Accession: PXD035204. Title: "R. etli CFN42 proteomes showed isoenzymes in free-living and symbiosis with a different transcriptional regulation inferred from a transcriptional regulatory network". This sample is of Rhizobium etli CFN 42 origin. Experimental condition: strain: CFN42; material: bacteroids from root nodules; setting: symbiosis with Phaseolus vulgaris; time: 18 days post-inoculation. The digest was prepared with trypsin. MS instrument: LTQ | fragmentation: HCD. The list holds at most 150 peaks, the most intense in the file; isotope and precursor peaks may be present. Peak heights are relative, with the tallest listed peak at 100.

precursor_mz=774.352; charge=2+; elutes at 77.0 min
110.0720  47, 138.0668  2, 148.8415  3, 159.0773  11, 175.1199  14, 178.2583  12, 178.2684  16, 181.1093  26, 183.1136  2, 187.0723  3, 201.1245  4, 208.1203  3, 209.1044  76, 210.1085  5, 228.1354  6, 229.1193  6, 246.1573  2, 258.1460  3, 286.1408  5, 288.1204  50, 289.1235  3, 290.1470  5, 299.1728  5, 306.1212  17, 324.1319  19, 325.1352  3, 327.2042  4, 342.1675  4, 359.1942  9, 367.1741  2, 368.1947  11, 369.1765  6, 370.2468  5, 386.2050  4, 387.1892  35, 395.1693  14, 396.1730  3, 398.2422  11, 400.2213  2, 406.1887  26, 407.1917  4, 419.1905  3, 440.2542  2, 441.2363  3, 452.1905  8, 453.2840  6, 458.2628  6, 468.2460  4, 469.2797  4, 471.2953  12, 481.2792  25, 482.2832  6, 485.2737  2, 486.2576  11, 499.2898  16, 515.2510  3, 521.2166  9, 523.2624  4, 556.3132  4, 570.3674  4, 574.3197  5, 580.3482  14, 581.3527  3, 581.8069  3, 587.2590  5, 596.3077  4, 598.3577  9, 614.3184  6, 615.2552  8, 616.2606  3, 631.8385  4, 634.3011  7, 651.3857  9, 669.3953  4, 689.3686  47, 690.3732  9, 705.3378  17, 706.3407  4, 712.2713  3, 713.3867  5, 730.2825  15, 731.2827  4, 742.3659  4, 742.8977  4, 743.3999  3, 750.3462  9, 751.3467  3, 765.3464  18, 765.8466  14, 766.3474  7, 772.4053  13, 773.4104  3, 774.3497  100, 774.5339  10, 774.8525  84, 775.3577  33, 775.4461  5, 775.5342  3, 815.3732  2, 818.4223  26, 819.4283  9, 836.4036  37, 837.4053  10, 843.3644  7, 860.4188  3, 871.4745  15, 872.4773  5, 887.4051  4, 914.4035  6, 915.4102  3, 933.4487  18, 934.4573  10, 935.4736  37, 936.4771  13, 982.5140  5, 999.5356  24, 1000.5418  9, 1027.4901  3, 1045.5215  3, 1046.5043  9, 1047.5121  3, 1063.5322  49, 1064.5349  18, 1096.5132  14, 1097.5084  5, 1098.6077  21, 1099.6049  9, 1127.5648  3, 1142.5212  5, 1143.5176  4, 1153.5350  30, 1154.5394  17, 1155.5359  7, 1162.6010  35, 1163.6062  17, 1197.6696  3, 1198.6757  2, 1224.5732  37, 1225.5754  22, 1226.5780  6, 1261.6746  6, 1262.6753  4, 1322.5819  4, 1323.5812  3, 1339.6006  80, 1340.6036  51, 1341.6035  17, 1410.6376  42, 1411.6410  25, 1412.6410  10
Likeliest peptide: HADAGYDIAIDC(+57.02)AR
Assignment confidence: 50%
Could also be: HADAGYDIALDC(+57.02)AR, probability 50%
I/L variants: identical fragment masses.
Precursor neutral mass: 1546.689 Da
Peak labels for the first candidate:
parent 2+ 774.3497
parent 2+ M+1 774.8525
y12 1339.6006
b2 209.1044
y12 M+1 1340.6036
immonium H 110.0720
y13 1410.6376
y11 1224.5732
parent 2+ M+2 775.3577
y10 1153.5350
y3 406.1887
a2 181.1093
y7 818.4223
y13 M+1 1411.6410
y11 M+1 1225.5754
b3 324.1319
parent-H2O 2+ 765.3464
y8 933.4487
y10 M+1 1154.5394
b3-H2O 306.1212
y6 705.3378
y12 M+2 1341.6035
b7 730.2825
b4 395.1693
y9 1096.5132
parent-H2O 2+ M+1 765.8466
y1 175.1199
AD-CO internal 159.0773
y8 M+1 934.4573
y13 M+2 1412.6410
y4 521.2166
y7 M+1 819.4283
b5 452.1905
b6 615.2552
b8 843.3644
y10 M+2 1155.5359
y5 634.3011
parent-H2O 2+ M+2 766.3474
DI internal 229.1193
y11 M+2 1226.5780
b9 914.4035
b11 1142.5212
a6 587.2590
b2 M+1 210.1085
y9 M+1 1097.5084
y6 M+1 706.3407
b11 M+1 1143.5176
b7 M+1 731.2827
y12-NH3 1322.5819
DI-CO internal 201.1245
y3 M+1 407.1917
b10 1027.4901
b4 M+1 396.1730
b6 M+1 616.2606
b9 M+1 915.4102
y12-NH3 M+1 1323.5812
b7-H2O 712.2713
AD internal 187.0723
b3 M+1 325.1352
a8 815.3732
a4 367.1741
y2 246.1573